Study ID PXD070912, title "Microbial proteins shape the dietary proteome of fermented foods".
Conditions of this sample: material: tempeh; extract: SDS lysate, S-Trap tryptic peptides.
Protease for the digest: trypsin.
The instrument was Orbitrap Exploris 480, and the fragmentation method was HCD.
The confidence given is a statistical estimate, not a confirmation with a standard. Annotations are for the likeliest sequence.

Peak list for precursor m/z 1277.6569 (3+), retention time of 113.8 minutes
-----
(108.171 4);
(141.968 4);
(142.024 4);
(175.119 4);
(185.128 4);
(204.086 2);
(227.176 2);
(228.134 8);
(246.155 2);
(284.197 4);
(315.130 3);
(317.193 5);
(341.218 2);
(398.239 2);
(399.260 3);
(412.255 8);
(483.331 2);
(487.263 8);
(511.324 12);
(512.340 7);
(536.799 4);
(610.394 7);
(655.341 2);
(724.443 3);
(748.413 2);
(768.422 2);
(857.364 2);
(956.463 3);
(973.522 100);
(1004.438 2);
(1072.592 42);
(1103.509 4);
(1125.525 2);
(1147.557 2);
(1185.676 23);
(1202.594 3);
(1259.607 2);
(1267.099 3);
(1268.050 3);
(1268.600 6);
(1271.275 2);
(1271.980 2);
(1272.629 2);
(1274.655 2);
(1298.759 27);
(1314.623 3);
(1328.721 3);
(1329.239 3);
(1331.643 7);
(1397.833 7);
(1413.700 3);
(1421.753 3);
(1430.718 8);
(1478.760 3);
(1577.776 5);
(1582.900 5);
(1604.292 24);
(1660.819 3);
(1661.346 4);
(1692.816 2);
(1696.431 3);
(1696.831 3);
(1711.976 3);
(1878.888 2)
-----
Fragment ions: y1 (175.119) | y2 (246.155) | y3 (317.193) | y7 (748.413) | y9 (973.522) | y9++ (487.263) | y10 (1072.592) | y10++ (536.799) | y11 (1185.676) | y12 (1298.759) | y13 (1397.833) | y15 (1582.900) | y16 (1711.976) | y24++ (1328.721) | y26++ (1421.753) | y27++ (1478.760) | y30++ (1660.819) | b2 (185.128) | b3 (284.197) | b4 (412.255) | b5 (511.324) | b6 (610.394) | b7 (724.443) | b12 (1331.643) | b13 (1430.718) | b14 (1577.776) | b15 (1692.816) | b17 (1878.888) | b23++ (1267.099) | b12-NH3 (1314.623) | b13-NH3 (1413.700) | a5 (483.331) | parent-NH3+++ (1271.980) | int LI (227.176) | int VQ (228.134) | int QEG (315.130) | int LVQ (341.218) | int GQVL (398.239)
Assignment: ALVQVVNC(triox)NGERVFDGELQEGQVLIVPQNFAVAAR
Probability: 0.90
Molecular formula: C166H268N48O54S
Precursor mass error: +1.8 ppm
Explained intensity: 77%
Cleavages seen: 25 of 34
Measured neutral mass: 3829.949 Da
Residues the ladder does not order: A1-L2, G10-E11, G16-E17, L18-Q19, G21-Q22, P27-Q28, N29-V32